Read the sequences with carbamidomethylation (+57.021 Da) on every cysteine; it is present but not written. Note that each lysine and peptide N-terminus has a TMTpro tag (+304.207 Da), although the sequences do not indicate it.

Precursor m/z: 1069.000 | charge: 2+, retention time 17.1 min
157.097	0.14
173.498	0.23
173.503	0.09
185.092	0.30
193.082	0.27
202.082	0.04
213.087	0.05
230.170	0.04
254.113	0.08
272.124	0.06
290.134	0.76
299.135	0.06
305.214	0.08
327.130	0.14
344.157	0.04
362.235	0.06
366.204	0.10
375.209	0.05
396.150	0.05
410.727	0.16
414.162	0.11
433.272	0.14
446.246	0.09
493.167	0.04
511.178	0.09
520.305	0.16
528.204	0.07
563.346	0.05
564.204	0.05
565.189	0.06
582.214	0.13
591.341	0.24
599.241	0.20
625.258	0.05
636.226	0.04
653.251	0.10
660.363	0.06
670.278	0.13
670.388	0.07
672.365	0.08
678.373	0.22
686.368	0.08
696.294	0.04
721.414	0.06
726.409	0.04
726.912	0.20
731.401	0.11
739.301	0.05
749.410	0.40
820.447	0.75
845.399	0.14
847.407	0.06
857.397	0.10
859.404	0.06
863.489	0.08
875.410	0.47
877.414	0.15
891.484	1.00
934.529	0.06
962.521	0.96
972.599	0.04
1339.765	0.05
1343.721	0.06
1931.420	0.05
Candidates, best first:
- GASASAAAAPDNSNAASEPSS: 99%
Formula: C79[13C]7H138N24[15N]2O37
Monoisotopic mass: 2135.9892 Da
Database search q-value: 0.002
Source protein: Selenide, water dikinase 2 (rCG_40148, A0A8I6AUE8)
Marked peaks: internal PS-28 157.097, internal PS 185.092, y2 193.082, internal NS 202.082, internal PD 213.087, y3-18 272.124, y3 290.134, intact tag 305.214, internal PDN 327.130, internal SNAA 344.157, b1 362.235, internal PDNS 414.162, b2 433.272, b3 520.305, internal PDNSN 528.204, a4 563.346, b4 591.341, internal PDNSNA 599.241, b5-18 660.363, b5 678.373, a6 721.414, b6-18 731.401, b6 749.410, b7 820.447, a8 863.489, b8 891.484, a9 934.529, b9 962.521

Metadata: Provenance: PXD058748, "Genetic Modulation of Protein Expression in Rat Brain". The sample material stems from Rattus norvegicus. The sample: material: whole brain. The digestion used trypsin. Spectra were recorded on Orbitrap Fusion using HCD fragmentation.